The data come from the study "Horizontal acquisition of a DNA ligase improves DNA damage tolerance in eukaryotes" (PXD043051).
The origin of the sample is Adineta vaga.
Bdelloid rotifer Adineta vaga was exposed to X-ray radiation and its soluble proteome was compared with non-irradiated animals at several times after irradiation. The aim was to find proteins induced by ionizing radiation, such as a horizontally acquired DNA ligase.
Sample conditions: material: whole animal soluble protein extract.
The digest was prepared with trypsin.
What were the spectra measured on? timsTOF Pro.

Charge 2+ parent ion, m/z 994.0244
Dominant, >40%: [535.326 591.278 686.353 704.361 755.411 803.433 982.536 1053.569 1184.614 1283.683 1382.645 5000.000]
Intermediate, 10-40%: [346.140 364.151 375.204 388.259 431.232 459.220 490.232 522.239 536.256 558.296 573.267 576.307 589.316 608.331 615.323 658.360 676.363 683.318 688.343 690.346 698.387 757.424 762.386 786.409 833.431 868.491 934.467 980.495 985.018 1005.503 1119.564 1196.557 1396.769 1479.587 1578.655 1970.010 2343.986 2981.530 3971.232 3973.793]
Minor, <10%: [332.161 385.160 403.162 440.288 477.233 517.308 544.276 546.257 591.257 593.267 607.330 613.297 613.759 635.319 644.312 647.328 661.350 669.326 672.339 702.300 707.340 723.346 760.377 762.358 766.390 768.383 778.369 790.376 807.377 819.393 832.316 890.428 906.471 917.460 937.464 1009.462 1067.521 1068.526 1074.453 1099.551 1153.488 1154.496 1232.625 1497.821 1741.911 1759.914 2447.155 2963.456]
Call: NLFDTIVMANLGYFQLK (99%)
Mods: none
Theoretical neutral mass: 1986.0285 Da
Precursor error: +2.9 ppm
Measured neutral mass: 1986.034 Da
Order taken from the database: N1-L2, Q15-K17
Peak identities:
ion	m/z
int. FDT-H2O	346.140
int. FDT	364.151
b(3)	375.204
y(3)	388.259
int. LFDT	477.233
b(4)	490.232
y(4)	535.326
b(5)-H2O	573.267
b(5)	591.278
a(6)	676.363
b(6)-H2O	686.353
y(5)	698.387
b(6)	704.361
y(6)	755.411
b(7)-NH3	786.409
b(7)	803.433
y(7)	868.491
a(8)	906.471
b(8)-NH3	917.460
b(8)	934.467
y(8)	982.536
precursor-H2O^2	985.018
b(9)	1005.503
y(9)	1053.569
b(10)	1119.564
y(10)	1184.614
b(11)	1232.625
y(11)	1283.683
y(12)	1396.769
y(13)	1497.821
y(15)-H2O	1741.911
y(15)	1759.914